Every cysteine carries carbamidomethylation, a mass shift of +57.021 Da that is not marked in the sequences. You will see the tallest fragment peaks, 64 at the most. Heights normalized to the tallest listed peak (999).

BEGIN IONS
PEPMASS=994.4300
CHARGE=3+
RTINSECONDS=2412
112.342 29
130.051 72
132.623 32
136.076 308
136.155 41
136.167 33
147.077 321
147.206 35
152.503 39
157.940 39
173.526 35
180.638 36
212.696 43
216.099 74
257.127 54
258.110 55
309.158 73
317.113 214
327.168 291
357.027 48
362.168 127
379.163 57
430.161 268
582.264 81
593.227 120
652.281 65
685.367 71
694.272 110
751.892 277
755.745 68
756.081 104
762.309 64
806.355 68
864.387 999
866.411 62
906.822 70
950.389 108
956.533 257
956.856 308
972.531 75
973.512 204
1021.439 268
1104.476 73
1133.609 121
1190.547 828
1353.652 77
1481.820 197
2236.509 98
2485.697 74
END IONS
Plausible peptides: {"[Acetyl]-ASNDYTQQATQSYGAYPTQPGQGYSQQ": "90%"}
Elemental formula: C127H181N35O49; Calculated monoisotopic mass: 2980.2747 Da; Cleavages seen: 10 of 26; Protein match: RNA-binding protein FUS (FUS, P35637); Residues: 2-28; Measured neutral mass: 2980.268 Da; Residues whose order the peaks leave open: A1-D4, T10-Y16, P17-Q19, P20-Q22, G23-Y24, S25-Q26
Assigned peaks: 864.387 = y8, 1190.547 = y11, 147.077 = y1, 136.076 = immonium Y, 327.168 = internal PTQ, 430.161 = b4, 1021.439 = b9, 317.113 = internal SND, 362.168 = y3, 593.227 = b5, 694.272 = b6, 950.389 = b8, 582.264 = y5, 216.099 = internal QS, 309.158 = internal PTQ-H2O, 1104.476 = b10-H2O, 130.051 = y1-NH3, 379.163 = internal QSY, 258.110 = y2-NH3, 257.127 = y2-H2O

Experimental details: The sample was obtained from Homo sapiens. Ions fragmented via HCD.